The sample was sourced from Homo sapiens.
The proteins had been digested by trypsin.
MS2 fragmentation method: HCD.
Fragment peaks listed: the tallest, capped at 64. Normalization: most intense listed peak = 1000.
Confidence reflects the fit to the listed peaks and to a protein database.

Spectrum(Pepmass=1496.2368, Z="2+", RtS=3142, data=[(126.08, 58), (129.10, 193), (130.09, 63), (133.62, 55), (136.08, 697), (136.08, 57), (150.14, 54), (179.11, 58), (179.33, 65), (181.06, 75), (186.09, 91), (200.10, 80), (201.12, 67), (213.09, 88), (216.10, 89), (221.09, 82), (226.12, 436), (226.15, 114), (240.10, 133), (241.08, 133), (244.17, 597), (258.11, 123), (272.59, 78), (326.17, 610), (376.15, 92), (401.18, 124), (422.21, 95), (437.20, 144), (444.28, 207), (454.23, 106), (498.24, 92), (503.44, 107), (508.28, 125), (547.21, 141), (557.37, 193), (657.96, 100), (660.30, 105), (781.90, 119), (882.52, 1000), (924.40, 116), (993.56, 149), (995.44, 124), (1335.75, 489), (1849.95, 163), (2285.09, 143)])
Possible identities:
* NTQGYLYTAEGAQEEPQVEPLDLSLPK as its M+1 isotope - highly likely
PTMs: none; Chemical formula: C132H204N32O47; Calculated monoisotopic mass: 2989.4557 Da; Matched intensity: 78%; Bonds covered: 8 of 26; Neutral mass: 2990.459 Da (M+1 peak)
Peak assignments:
244.17 y2+ +PK
444.28 y4+ +SL
557.37 y5+ +L
882.52 y8+ +PLD
1335.75 y12+
1849.95 y17+
216.10 b2+ +NT
401.18 b4+ +QG
129.10 y1-H2O+
130.09 y1-NH3+
226.15 y2-H2O+
993.56 y9-H2O+
547.21 b5-NH3+
660.30 b6-NH3+
924.40 b8-NH3+
995.44 b9-NH3+
186.09 QG internal
200.10 AQ internal
201.12 LS internal
221.09 GY internal
226.12 PQ internal
240.10 QE-H2O internal
258.11 QE internal
326.17 VEP internal
454.23 EPQV internal
136.08 immonium Y